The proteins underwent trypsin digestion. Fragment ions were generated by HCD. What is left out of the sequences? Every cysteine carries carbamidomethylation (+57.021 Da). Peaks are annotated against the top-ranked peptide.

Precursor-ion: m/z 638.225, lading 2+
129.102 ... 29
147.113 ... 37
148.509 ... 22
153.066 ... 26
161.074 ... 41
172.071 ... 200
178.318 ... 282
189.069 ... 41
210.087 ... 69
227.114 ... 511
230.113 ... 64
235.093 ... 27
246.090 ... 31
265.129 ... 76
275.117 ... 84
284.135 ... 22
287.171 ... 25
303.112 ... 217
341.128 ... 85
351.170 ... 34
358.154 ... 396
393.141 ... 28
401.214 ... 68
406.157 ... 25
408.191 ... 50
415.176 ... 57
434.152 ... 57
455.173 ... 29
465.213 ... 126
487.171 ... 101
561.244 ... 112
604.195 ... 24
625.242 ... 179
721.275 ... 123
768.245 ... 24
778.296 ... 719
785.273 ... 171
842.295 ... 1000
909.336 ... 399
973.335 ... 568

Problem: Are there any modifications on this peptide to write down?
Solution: Yes, record oxidation on M12.

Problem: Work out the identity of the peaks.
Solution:
147.113 → y1
351.170 → y3
408.191 → y4
465.213 → y5
625.242 → y6
785.273 → y7
393.141 → y7++
842.295 → y8
973.335 → y9
487.171 → y9++
172.071 → b3
303.112 → b4
434.152 → b5
129.102 → y1-H2O
287.171 → y3-CH4SO
401.214 → y5-CH4SO
561.244 → y6-CH4SO
721.275 → y7-CH4SO
768.245 → y7-NH3
778.296 → y8-CH4SO
909.336 → y9-CH4SO
455.173 → y9-CH4SO++
275.117 → a4
406.157 → a5
161.074 → internal GM-CO
189.069 → internal GM
246.090 → internal GGM

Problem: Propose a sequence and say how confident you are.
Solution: GGGMMGCCGGGM[Oxidation]K 99%

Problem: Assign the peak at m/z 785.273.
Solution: The peak at m/z 785.273 is y7: the last 7 residues (CCGGGMK), charge 1+.

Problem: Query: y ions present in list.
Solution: y1, y3, y4, y5, y6, y7, y8 and y9.

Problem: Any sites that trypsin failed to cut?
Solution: The peptide contains none.

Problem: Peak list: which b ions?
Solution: b3, b4 and b5.